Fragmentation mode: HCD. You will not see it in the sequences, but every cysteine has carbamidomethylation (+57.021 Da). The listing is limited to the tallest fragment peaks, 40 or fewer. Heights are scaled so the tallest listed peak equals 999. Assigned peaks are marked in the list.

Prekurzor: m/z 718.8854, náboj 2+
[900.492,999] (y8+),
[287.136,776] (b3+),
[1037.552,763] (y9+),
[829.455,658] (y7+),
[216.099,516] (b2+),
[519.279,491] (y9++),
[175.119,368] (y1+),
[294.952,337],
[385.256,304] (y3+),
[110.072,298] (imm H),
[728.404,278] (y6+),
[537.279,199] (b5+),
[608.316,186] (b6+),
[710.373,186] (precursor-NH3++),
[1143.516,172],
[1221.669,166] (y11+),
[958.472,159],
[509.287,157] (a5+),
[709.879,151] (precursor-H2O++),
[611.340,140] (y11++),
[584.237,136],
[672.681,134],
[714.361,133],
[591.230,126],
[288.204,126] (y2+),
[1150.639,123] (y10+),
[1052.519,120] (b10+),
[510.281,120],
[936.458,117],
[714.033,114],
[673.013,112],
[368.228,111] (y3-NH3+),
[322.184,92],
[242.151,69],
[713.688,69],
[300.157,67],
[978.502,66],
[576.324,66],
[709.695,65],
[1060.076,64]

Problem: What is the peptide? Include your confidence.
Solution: {"SQALHATSQQPLR": "99%"}